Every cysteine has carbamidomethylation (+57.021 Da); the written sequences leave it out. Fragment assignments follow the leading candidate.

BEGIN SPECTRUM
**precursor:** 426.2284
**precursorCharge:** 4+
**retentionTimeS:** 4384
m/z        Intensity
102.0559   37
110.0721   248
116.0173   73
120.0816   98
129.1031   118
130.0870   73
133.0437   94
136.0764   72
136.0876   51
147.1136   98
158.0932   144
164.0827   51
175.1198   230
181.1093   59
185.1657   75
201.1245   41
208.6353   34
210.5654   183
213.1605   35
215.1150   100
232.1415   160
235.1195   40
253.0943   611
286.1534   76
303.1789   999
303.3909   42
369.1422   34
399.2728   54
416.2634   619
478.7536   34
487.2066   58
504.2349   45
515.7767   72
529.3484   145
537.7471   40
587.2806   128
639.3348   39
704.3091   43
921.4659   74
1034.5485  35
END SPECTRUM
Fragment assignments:
| m/z | ion |
|---|---|
| 303.1789 | y3 |
| 416.2634 | y4 |
| 253.0943 | b2 |
| 110.0721 | imm. H |
| 175.1198 | y1 |
| 232.1415 | y2 |
| 529.3484 | y5 |
| 158.0932 | y1-NH3 |
| 587.2806 | b10^2+ |
| 215.1150 | y2-NH3 |
| 133.0437 | imm. C(cam) |
| 286.1534 | y3-NH3 |
| 185.1657 | internal LV-CO |
| 487.2066 | b4 |
| 235.1195 | internal PH |
| 102.0559 | imm. E |
| 213.1605 | internal LV |
| 478.7536 | b8^2+ |
| 208.6353 | y4^2+ |
Ranking: {"HDPHKLVEGCLIAGR": "99%"}
Modified residues: only the fixed ones | Mass error: +3.8 ppm | Bond coverage: 8 of 14 | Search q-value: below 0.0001 | Measured neutral mass: 1700.884 Da | Order taken from the database: H1-D2, P3-H4, K5-E8, G9-C10

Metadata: Organism: Drosophila melanogaster. Digestion protease: trypsin. Precursors were fragmented using HCD.